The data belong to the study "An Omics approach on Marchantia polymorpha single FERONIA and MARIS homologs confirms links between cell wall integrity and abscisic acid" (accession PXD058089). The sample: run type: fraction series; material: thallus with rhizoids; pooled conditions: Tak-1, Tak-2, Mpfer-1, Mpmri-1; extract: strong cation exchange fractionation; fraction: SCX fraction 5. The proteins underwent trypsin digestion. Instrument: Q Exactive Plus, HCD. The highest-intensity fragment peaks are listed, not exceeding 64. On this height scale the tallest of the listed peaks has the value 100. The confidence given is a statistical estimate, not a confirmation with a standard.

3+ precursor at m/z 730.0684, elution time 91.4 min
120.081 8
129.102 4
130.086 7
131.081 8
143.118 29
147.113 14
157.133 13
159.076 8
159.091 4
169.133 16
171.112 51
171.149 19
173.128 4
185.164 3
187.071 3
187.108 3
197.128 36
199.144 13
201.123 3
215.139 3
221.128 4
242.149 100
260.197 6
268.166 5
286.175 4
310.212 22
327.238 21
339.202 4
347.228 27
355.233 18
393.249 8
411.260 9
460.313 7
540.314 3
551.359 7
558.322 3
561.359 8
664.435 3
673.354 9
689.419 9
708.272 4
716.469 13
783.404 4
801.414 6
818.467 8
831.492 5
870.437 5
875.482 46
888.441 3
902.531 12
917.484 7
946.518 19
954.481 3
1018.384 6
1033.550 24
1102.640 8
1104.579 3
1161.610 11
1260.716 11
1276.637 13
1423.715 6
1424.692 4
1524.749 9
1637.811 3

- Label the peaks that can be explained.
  {"y1 +K": 147.113, "y2 +L": 260.197, "y3 +S": 347.228, "y4 +I": 460.313, "y5 +T": 561.359, "y6 +Q": 689.419, "y7 +E": 818.467, "y8 +G": 875.482, "y9 +A": 946.518, "y10 +S": 1033.550, "y11 +A": 1104.579, "y12 +G": 1161.610, "y13 +D": 1276.637, "y14 +F": 1423.715, "y15 +T": 1524.749, "y18++ +PVI": 917.484, "b2 +AV": 171.112, "b3 +A": 242.149, "b4 +I": 355.233, "b6 +PV": 551.359, "b7 +I": 664.435, "y1-H2O": 129.102, "y1-NH3": 130.086, "a2": 143.118, "a4": 327.238, "int. AS-CO": 131.081, "int. AS": 159.076, "int. PV-CO": 169.133, "int. IS-CO": 173.128, "int. GE": 187.071, "int. PV": 197.128, "int. IS": 201.123, "int. IT": 215.139, "int. IPV": 310.212, "int. PVIT": 411.260, "int. PVITFD": 673.354, "Imm-F": 120.081}

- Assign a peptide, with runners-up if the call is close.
  AVAIPVITFDGASAGEQTISLK
How sure: very high

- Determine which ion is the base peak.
  Ion b3 is the peak at m/z 242.149: the first 3 residues (AVA), charge 1+.

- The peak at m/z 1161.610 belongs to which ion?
  The peak at m/z 1161.610 belongs to y12, i.e. the last 12 residues (GASAGEQTISLK), charge 1+.

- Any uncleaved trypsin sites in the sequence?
  No missed sites.

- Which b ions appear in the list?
  b2, b3, b4, b6 and b7.